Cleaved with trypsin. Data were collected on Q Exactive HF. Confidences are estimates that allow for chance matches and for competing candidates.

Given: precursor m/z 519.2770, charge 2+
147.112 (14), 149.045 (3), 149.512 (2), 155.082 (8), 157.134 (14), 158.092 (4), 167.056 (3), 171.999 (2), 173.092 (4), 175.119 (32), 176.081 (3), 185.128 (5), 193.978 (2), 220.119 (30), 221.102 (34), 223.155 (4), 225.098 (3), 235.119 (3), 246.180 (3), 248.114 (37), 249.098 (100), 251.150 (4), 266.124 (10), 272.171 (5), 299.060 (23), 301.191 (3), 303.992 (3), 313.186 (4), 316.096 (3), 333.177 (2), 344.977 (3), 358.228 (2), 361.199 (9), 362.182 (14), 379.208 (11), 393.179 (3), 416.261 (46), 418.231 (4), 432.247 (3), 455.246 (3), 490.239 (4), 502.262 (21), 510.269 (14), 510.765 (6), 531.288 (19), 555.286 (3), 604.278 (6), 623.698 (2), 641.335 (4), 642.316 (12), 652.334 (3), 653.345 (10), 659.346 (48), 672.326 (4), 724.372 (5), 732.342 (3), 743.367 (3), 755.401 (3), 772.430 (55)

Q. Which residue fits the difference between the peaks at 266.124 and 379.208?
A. A difference of 113.084 is observed; it matches leucine or isoleucine (L/I), residue mass 113.084.

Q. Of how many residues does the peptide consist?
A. Residues: 9.

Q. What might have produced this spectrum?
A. QHIQDGALR
Confidence: 0.99
Alternatives: none

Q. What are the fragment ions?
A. int. AL-CO (157.134) | y1-NH3 (158.092) | y1 (175.119) | int. AL (185.128) | int. HI-CO (223.155) | b2-H2O (248.114) | b2-NH3 (249.098) | int. HI (251.150) | b2 (266.124) | b3-H2O (361.199) | b3-NH3 (362.182) | b3 (379.208) | y4 (416.261) | y8++ (455.246) | b4-NH3 (490.239) | precursor-H2O++ (510.269) | precursor-NH3++ (510.765) | y5 (531.288) | b5-H2O (604.278) | y6-H2O (641.335) | y6-NH3 (642.316) | y6 (659.346) | b7-H2O (732.342) | y7-NH3 (755.401) | y7 (772.430)

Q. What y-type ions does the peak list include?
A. y1, y4, y5, y6, y7 and y8.